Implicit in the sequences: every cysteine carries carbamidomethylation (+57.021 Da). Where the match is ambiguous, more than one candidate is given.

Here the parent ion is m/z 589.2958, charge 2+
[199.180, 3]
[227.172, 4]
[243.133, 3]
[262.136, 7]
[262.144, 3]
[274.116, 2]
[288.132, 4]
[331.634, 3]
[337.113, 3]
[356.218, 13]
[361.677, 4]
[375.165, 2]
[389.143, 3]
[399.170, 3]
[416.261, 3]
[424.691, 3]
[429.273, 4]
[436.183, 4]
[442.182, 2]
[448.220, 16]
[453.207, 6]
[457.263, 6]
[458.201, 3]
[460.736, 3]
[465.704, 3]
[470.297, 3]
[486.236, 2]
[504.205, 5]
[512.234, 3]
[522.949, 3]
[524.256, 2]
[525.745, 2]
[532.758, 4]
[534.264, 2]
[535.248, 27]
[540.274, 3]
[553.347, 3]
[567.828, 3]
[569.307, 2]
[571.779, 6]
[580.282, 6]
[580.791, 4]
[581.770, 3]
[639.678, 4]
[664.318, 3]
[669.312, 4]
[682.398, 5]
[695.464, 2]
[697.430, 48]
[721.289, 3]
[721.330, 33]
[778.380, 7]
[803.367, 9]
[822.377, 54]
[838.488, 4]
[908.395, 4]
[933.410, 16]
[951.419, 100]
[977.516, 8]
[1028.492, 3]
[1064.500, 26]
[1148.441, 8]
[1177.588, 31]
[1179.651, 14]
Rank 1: LLETWSWDK
Confidence in the match: very strong, 99%
Modified residues: none | Chemical formula: C56H80N12O16 | Theoretical neutral mass: 1176.5815 Da | Matched intensity: 64% | Bonds covered: 7 of 8 | Taxon: Akkermansia muciniphila | Observed mass: 1176.577 Da | Residues the ladder does not order: D8-K9
Peak annotations:
y7: 951.419
y6: 822.377
y5: 721.330
parent: 1177.588
y4: 535.248
y8: 1064.500
y7-H2O: 933.410
y3: 448.220
b3: 356.218
y2: 262.136
parent-H2O++: 580.282
b4: 457.263
int ETWS: 504.205
parent-NH3++: 580.791
a4: 429.273
int TW: 288.132
b2: 227.172
y8++: 532.758
a2: 199.180
int SWD: 389.143
int LE: 243.133
int WS: 274.116
int TWS: 375.165

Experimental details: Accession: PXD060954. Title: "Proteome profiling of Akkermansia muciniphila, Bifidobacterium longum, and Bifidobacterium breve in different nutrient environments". The sample material stems from Akkermansia muciniphila ATCC BAA-835. Sample conditions: strain: ATCC BAA-835; treatment: monoculture; medium: BHI base medium; material: cell pellet; time: 24 h. The sample was digested using trypsin. MS instrument: timsTOF Pro.